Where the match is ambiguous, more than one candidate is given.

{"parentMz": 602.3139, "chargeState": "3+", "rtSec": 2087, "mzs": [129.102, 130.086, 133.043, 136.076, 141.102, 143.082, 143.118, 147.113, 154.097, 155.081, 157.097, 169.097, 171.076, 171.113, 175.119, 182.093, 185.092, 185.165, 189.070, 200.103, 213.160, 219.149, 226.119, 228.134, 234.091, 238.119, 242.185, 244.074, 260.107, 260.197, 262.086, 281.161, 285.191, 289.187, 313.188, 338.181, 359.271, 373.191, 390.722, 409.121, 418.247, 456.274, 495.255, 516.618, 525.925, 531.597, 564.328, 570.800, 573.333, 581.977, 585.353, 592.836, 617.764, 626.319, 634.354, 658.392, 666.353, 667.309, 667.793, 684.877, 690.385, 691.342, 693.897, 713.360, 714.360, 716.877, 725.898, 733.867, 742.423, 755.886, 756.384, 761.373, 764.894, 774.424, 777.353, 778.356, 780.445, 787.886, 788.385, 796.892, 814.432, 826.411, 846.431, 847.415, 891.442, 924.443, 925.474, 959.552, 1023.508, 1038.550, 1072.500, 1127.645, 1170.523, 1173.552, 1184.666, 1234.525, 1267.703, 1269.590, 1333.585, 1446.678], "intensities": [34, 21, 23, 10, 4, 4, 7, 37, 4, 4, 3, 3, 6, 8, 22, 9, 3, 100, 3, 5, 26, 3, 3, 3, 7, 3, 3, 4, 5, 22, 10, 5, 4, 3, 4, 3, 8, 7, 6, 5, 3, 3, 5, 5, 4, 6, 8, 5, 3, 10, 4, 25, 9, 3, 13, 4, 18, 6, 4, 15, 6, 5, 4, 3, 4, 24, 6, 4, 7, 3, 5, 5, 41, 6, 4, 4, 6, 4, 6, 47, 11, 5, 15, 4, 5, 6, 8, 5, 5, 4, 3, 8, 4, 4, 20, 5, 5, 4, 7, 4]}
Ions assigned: 129.102 -> y_1-H2O, 130.086 -> y_1-NH3, 133.043 -> C(cam) immonium, 141.102 -> int. PA-CO, 147.113 -> y_1, 155.081 -> int. GP, 169.097 -> int. PA, 185.165 -> a_2, 213.160 -> b_2, 226.119 -> int. GPA, 234.091 -> int. C[Carbamidomethyl]T-CO, 242.185 -> y_2-H2O, 244.074 -> int. C[Carbamidomethyl]T-H2O, 260.107 -> int. VC[Carbamidomethyl], 260.197 -> y_2, 262.086 -> int. C[Carbamidomethyl]T, 373.191 -> b_3, 409.121 -> int. C[Carbamidomethyl]TM[Oxidation], 531.597 -> y_14³⁺, 564.328 -> y_10²⁺, 592.836 -> y_11²⁺, 634.354 -> y_12-CH4SO²⁺, 666.353 -> y_12²⁺, 684.877 -> y_13-CH4SO²⁺, 716.877 -> y_13²⁺, 764.894 -> y_14-CH4SO²⁺, 787.886 -> y_14-H2O²⁺, 788.385 -> y_14-NH3²⁺, 796.892 -> y_14²⁺, 814.432 -> y_15-CH4SO²⁺, 846.431 -> y_15²⁺, 959.552 -> y_8, 1127.645 -> y_10, 1184.666 -> y_11, 1267.703 -> y_12-CH4SO, 1446.678 -> b_13
ID: IVC[Carbamidomethyl]TM[Oxidation]GPASERVEVIK
Reliability: 99%
Elemental formula: C76H133N21O25S2; Monoisotopic mass: 1803.9223 Da; Precursor error: -1.3 ppm; Share of listed intensity explained: 64%; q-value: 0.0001; Measured neutral mass: 1803.920 Da; Order not fixed by the main ion series: P7-A8, S9-E13

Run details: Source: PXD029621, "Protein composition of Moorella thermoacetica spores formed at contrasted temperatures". The sample comes from Moorella thermoacetica ATCC 39073. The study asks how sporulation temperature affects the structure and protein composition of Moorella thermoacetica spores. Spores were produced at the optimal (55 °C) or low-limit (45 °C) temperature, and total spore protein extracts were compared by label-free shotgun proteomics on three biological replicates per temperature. Experimental condition: strain: ATCC 39073; material: spores; treatment: sporulation at 55 °C; medium: meat liver agar; extract: total spore protein extract. Cleaved with trypsin. The fragmentation method was HCD, and the measurements were made on Exactive Plus.